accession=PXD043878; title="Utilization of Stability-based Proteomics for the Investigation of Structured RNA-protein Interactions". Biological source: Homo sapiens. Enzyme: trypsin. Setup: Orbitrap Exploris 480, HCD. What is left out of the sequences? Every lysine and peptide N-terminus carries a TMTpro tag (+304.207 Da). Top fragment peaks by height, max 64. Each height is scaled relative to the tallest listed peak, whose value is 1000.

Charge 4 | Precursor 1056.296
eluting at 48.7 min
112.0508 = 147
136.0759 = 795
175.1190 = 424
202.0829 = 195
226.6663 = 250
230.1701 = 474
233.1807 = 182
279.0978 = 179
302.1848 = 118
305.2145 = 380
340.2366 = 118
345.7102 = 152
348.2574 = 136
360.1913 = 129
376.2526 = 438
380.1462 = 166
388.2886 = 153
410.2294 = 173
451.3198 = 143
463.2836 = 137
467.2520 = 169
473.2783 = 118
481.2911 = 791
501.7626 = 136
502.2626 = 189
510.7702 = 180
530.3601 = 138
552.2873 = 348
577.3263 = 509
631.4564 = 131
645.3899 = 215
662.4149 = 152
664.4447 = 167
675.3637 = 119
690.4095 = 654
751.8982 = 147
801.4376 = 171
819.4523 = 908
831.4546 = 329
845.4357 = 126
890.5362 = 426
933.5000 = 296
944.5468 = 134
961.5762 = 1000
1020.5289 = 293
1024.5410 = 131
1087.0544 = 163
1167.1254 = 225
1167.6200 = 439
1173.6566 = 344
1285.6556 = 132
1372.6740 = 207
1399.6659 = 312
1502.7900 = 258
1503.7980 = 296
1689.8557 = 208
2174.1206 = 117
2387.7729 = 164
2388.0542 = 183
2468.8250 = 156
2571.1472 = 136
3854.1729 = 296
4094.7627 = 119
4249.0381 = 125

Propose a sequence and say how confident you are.
ASNLENSTYDLYTIPKDADSQNPDAPEGKR
Chance of being right: 99%
Other possibilities: none close

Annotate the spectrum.
  175.12 y1
  664.44 y3
  890.54 y5
  961.58 y6
  481.29 y6^2+
  1173.66 y8
  1502.79 y11
  751.90 y11^2+
  1167.13 y16^2+
  376.25 b1
  463.28 b2
  577.33 b3
  690.41 b4
  819.45 b5
  933.50 b6
  1020.53 b7
  1399.67 b10
  944.55 y6-NH3
  801.44 b5-H2O
  348.26 a1
  662.41 a4
  202.08 internal-SN
  279.10 internal-YD
  380.15 internal-TYD
  530.36 internal-PK
  645.39 internal-PKD
  831.45 internal-PKDAD
  136.08 Y immonium
  305.21 whole tag
  1167.62 y16^2+ M+1
  1503.80 y11 M+1

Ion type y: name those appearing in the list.
y1, y3, y5, y6, y8, y11 and y16.

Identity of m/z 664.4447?
It is y3 at m/z 664.4447: the last 3 residues (GKR), charge 1+.